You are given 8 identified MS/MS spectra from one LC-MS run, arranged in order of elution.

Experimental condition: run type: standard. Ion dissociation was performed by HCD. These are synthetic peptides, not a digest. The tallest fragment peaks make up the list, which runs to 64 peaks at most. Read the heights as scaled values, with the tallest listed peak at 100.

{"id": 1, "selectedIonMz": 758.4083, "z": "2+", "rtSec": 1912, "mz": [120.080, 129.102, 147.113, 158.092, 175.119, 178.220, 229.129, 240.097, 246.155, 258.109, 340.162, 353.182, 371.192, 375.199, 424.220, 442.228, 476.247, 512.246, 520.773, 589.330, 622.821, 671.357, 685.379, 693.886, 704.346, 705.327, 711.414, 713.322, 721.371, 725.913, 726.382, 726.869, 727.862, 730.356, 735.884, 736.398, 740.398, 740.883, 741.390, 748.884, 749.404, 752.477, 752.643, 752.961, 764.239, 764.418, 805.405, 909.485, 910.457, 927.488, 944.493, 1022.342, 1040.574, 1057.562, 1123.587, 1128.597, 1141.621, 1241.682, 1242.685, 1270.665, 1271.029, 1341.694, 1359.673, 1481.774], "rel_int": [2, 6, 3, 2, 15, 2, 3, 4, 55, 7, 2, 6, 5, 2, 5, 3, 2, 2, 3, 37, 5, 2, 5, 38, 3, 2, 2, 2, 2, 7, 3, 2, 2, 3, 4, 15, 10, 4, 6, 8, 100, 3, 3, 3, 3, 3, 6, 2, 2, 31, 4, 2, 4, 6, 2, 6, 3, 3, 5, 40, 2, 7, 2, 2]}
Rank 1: EQLALRTDLTEAR
How sure: 0.99
Competing matches: none in contention
Identified fragments:
mz,ion
175.119,y1 +R
246.155,y2 +A
375.199,y3 +E
476.247,y4 +T
589.330,y5 +L
805.405,y7 +TD
693.886,y12(2+)
258.109,b2 +EQ
371.192,b3 +L
442.228,b4 +A
711.414,b6 +LR
927.488,b8 +TD
1040.574,b9 +L
1141.621,b10 +T
1270.665,b11 +E
1341.694,b12 +A
671.357,b12(2+)
158.092,y1-NH3
229.129,y2-NH3
1057.562,y9-NH3
1128.597,y10-NH3
1241.682,y11-NH3
685.379,y12-NH3(2+)
240.097,b2-H2O
353.182,b3-H2O
424.220,b4-H2O
909.485,b8-H2O
910.457,b8-NH3
749.404,precursor-H2O(2+)
1242.685,y11-NH3+i

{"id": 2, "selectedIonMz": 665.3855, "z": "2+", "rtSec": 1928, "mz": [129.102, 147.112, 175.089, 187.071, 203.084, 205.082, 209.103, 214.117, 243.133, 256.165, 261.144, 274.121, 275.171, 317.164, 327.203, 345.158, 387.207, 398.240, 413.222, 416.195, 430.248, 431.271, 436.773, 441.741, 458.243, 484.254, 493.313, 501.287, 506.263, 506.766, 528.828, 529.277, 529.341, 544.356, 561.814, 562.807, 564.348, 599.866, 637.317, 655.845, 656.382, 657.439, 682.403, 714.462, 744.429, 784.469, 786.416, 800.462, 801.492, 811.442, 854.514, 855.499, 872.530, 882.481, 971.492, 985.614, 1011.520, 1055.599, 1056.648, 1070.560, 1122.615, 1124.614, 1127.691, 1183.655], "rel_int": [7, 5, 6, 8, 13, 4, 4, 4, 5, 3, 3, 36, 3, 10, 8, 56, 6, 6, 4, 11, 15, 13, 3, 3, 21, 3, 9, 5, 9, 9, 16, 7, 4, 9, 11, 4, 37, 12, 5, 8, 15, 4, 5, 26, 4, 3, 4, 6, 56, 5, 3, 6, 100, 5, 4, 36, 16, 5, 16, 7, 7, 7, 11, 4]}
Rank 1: MAAAIASGLIRQK
How sure: 0.99
Competing matches: none in contention
Identified fragments:
mz,ion
147.112,y1 +K
275.171,y2 +Q
431.271,y3 +R
544.356,y4 +I
657.439,y5 +L
714.462,y6 +G
801.492,y7 +S
872.530,y8 +A
436.773,y8(2+)
985.614,y9 +I
493.313,y9(2+)
1056.648,y10 +A
528.828,y10(2+)
1127.691,y11 +A
564.348,y11(2+)
599.866,y12(2+) +A
203.084,b2 +MA
274.121,b3 +A
345.158,b4 +A
458.243,b5 +I
529.277,b6 +A
786.416,b9 +SGL
1055.599,b11 +IR
1183.655,b12 +Q
129.102,y1-H2O
784.469,y7-NH3
854.514,y8-H2O
855.499,y8-NH3
175.089,a2
317.164,a4
430.248,a5
501.287,a6
656.382,precursor-H2O(2+)
214.117,internal AAA
256.165,internal AAI
327.203,internal AAAI

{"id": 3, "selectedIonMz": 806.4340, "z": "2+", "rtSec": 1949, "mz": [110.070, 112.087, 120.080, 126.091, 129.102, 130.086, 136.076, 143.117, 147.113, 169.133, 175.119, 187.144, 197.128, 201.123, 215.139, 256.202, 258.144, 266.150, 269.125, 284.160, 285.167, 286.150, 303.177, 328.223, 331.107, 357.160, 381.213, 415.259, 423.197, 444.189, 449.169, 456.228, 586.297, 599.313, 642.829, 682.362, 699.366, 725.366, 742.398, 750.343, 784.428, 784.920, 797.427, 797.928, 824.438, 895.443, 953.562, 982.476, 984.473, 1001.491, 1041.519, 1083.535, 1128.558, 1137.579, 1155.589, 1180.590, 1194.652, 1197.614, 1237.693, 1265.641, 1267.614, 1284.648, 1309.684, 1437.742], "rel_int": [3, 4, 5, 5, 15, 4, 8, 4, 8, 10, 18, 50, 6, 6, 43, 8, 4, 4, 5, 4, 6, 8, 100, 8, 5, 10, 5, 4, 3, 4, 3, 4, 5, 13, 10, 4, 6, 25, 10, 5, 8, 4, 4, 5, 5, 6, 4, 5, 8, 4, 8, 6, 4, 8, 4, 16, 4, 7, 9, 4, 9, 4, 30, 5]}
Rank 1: TLLSPVC(cam)VPARDQR
How sure: 0.99
Competing matches: none in contention
Identified fragments:
mz,ion
175.119,y1 +R
303.177,y2 +Q
742.398,y6
1001.491,y8 +C(cam)V
1197.614,y10 +PV
599.313,y10(2+)
1284.648,y11 +S
642.829,y11(2+)
699.366,y12(2+) +L
215.139,b2 +TL
328.223,b3 +L
415.259,b4 +S
1194.652,b11
1309.684,b12 +D
1437.742,b13 +Q
285.167,y2-H2O
286.150,y2-NH3
725.366,y6-NH3
824.438,y7-NH3
984.473,y8-NH3
1083.535,y9-NH3
1180.590,y10-NH3
1267.614,y11-NH3
197.128,b2-H2O
187.144,a2
797.427,precursor-H2O(2+)
797.928,precursor-NH3(2+)
201.123,internal LS
266.150,internal SPV-H2O
284.160,internal SPV
357.160,internal PVC(cam)
444.189,internal SPVC(cam)
456.228,internal PVC(cam)V
112.087,immonium R-NH3

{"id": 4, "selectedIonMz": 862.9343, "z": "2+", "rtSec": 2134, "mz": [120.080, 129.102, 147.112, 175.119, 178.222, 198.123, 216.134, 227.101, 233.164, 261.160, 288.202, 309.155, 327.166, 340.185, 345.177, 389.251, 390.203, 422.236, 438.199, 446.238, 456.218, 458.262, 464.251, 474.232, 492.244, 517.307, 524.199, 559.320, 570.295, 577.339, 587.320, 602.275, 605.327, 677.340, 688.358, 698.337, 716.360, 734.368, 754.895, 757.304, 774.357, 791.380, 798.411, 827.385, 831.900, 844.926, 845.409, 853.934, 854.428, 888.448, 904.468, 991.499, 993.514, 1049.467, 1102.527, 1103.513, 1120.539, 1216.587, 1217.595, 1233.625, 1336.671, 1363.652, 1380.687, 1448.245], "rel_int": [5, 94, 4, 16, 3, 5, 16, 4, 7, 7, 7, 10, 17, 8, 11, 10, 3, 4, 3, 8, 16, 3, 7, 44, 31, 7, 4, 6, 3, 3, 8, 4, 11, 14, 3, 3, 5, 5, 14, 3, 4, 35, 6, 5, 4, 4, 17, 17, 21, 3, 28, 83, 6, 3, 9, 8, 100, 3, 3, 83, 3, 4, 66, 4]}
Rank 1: ESKFLESLNC(cam)QTIR
How sure: 0.99
Competing matches: none in contention
Identified fragments:
mz,ion
175.119,y1 +R
288.202,y2 +I
389.251,y3 +T
517.307,y4 +Q
677.340,y5 +C(cam)
791.380,y6 +N
904.468,y7 +L
991.499,y8 +S
1120.539,y9 +E
1233.625,y10 +L
1380.687,y11 +F
754.895,y12(2+) +K
798.411,y13(2+) +S
345.177,b3 +ESK
492.244,b4 +F
605.327,b5 +L
734.368,b6 +E
774.357,y6-NH3
1102.527,y9-H2O
1103.513,y9-NH3
1216.587,y10-NH3
1363.652,y11-NH3
327.166,b3-H2O
474.232,b4-H2O
587.320,b5-H2O
716.360,b6-H2O
464.251,a4
853.934,precursor-H2O(2+)
854.428,precursor-NH3(2+)
198.123,internal SK-H2O
216.134,internal SK
233.164,internal FL-CO
261.160,internal FL
390.203,internal FLE
120.080,immonium F
1217.595,y10-NH3+i

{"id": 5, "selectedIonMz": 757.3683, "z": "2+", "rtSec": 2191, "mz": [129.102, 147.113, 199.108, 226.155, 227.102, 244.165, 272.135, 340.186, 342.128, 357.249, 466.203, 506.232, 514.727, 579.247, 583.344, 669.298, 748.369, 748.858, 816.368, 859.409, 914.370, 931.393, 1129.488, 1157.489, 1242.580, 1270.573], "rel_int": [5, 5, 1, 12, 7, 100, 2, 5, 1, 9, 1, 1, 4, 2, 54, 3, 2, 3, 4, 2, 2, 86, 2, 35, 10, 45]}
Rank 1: RDAYYFDPEIPK
How sure: 0.99
Competing matches: none in contention
Identified fragments:
mz,ion
147.113,y1 +K
244.165,y2 +P
357.249,y3 +I
583.344,y5 +PE
272.135,b2 +RD
506.232,b4 +AY
669.298,b5 +Y
816.368,b6 +F
931.393,b7 +D
466.203,b7(2+)
514.727,b8(2+) +P
1157.489,b9 +E
579.247,b9(2+)
1270.573,b10 +I
129.102,y1-H2O
226.155,y2-H2O
914.370,b7-NH3
1129.488,a9
1242.580,a10
748.369,precursor-H2O(2+)
748.858,precursor-NH3(2+)
199.108,internal PE-CO
227.102,internal PE
340.186,internal PEI
342.128,internal DPE

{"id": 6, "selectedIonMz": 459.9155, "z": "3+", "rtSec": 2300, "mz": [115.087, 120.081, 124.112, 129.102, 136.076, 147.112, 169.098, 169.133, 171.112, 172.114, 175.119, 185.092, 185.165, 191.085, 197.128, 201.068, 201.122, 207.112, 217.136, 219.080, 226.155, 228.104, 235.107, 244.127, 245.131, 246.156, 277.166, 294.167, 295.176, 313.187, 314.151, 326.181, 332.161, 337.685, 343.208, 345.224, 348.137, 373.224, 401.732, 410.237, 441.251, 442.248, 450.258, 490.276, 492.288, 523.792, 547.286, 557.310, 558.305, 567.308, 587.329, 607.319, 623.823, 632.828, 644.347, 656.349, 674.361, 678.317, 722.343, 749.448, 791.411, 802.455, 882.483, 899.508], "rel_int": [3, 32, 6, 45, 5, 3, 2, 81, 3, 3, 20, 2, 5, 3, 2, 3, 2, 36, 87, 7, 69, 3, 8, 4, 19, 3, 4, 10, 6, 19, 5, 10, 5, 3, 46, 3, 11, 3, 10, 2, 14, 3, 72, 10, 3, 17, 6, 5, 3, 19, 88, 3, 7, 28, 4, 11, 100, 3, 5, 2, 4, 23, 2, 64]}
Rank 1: IMSFPKSPFPAR
How sure: 0.99
Competing matches: none in contention
Identified fragments:
mz,ion
175.119,y1 +R
246.156,y2 +A
343.208,y3 +P
490.276,y4 +F
587.329,y5 +P
294.167,y5(2+)
674.361,y6 +S
337.685,y6(2+)
802.455,y7 +K
401.732,y7(2+)
899.508,y8 +P
450.258,y8(2+)
523.792,y9(2+) +F
567.308,y10(2+) +S
632.828,y11(2+) +M
245.131,b2 +IM
332.161,b3 +S
791.411,b7
326.181,y3-NH3
656.349,y6-H2O
882.483,y8-NH3
441.251,y8-H2O(2+)
558.305,y10-H2O(2+)
623.823,y11-H2O(2+)
314.151,b3-H2O
217.136,a2
169.098,internal PA
185.092,internal SP
191.085,internal MS-CO
201.068,internal MS-H2O
207.112,internal SF-CO
219.080,internal MS
226.155,internal PK
235.107,internal SF
295.176,internal PKS-H2O
313.187,internal PKS
373.224,internal FPK
410.237,internal PKSP
557.310,internal PKSPF
120.081,immonium F

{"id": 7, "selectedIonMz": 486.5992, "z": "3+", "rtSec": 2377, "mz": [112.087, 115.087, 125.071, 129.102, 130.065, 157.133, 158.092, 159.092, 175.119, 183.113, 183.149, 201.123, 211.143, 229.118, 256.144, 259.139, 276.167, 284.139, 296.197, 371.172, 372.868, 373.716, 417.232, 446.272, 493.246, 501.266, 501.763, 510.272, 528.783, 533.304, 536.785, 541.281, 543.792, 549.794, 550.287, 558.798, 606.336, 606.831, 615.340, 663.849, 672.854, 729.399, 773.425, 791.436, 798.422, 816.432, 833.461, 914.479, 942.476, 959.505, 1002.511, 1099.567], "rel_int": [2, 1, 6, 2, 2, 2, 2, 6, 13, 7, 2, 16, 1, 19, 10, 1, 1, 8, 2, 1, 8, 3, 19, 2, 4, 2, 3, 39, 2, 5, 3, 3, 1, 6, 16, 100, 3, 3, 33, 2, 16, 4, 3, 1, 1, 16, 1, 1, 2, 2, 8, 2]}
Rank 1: LDLPWSGRSGLTR
How sure: 0.99
Competing matches: none in contention
Identified fragments:
mz,ion
175.119,y1 +R
276.167,y2 +T
446.272,y4 +GL
533.304,y5 +S
373.716,y7(2+) +GR
833.461,y8 +S
417.232,y8(2+)
510.272,y9(2+) +W
558.798,y10(2+) +P
372.868,y10(3+)
615.340,y11(2+) +L
672.854,y12(2+) +D
229.118,b2 +LD
158.092,y1-NH3
259.139,y2-NH3
729.399,y7-NH3
816.432,y8-NH3
1002.511,y9-NH3
501.266,y9-H2O(2+)
501.763,y9-NH3(2+)
1099.567,y10-NH3
549.794,y10-H2O(2+)
550.287,y10-NH3(2+)
606.336,y11-H2O(2+)
606.831,y11-NH3(2+)
663.849,y12-H2O(2+)
201.123,a2
183.149,internal LP-CO
211.143,internal LP
256.144,internal PW-CO
284.139,internal PW
371.172,internal PWS
112.087,immonium R-NH3
159.092,immonium W

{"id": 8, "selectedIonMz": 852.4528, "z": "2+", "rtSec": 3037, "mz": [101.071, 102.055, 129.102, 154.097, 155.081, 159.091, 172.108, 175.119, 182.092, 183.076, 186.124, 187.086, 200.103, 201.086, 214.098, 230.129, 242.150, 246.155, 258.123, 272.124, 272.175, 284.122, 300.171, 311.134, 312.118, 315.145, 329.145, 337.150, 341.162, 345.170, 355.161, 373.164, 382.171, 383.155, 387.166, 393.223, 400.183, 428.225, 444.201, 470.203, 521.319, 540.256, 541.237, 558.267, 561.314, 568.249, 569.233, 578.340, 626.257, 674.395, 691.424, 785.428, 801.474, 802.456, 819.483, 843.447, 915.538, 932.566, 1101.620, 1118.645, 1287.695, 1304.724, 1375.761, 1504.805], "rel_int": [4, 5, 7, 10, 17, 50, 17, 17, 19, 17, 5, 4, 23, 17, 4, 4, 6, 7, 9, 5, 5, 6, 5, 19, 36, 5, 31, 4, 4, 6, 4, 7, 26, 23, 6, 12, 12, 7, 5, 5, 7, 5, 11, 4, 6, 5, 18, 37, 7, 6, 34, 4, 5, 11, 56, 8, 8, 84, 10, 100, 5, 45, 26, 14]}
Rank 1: QAEAWWLQLGKFAR
How sure: 0.99
Competing matches: none in contention
Identified fragments:
mz,ion
175.119,y1 +R
246.155,y2 +A
393.223,y3 +F
521.319,y4 +K
578.340,y5 +G
691.424,y6 +L
819.483,y7 +Q
932.566,y8 +L
1118.645,y9 +W
1304.724,y10 +W
1375.761,y11 +A
1504.805,y12 +E
200.103,b2 +QA
329.145,b3 +E
400.183,b4 +A
561.314,y5-NH3
674.395,y6-NH3
802.456,y7-NH3
915.538,y8-NH3
1101.620,y9-NH3
1287.695,y10-NH3
182.092,b2-H2O
183.076,b2-NH3
311.134,b3-H2O
312.118,b3-NH3
382.171,b4-H2O
383.155,b4-NH3
568.249,b5-H2O
569.233,b5-NH3
101.071,a1
172.108,a2
843.447,precursor-H2O(2+)
186.124,internal GK
201.086,internal AE
230.129,internal AW-CO
242.150,internal LQ
258.123,internal AW
272.124,internal AEA
272.175,internal WL-CO
300.171,internal WL
345.170,internal WW-CO
373.164,internal WW
387.166,internal EAW
428.225,internal WLQ
444.201,internal AWW
102.055,immonium E
159.091,immonium W